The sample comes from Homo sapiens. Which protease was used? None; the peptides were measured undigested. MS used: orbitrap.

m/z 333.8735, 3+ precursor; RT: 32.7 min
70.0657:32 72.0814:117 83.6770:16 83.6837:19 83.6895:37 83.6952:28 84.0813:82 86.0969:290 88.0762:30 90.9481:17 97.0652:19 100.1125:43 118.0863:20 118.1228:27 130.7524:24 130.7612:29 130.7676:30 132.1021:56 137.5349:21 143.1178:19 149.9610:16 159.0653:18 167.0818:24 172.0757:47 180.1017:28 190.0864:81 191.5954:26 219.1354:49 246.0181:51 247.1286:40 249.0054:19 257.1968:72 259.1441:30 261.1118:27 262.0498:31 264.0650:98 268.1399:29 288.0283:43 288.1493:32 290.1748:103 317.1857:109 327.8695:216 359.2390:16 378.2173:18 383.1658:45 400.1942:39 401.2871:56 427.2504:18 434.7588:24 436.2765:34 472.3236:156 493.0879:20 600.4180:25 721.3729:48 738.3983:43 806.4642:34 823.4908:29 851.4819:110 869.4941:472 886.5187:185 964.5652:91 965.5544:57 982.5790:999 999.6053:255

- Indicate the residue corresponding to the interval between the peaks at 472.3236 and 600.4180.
  A residue mass of 128.0950, that of lysine (K), matches the observed gap of 128.0944.

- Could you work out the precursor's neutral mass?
  Taking the proton mass 1.00728 off the m/z and then multiplying by 3 gives 998.599 Da.

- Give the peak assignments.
  86.0969: imm(L/I), 999.6053: prec, 327.8695: prec-H2O^3+, 472.3236: y_4, 851.4819: b_7-NH3, 84.0813: imm(K-NH3), 132.1021: y_1, 401.2871: y_3, 383.1658: b_3-NH3, 738.3983: b_6-NH3, 400.1942: b_3, 436.2765: y_7^2+, 268.1399: b_2-NH3, 191.5954: b_3-H2O^2+, 600.4180: y_5, 434.7588: b_7^2+, 378.2173: b_6^2+

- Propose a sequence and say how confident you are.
  QRDKARLL (firm, 99%)

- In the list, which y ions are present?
  y1, y3, y4, y5 and y7.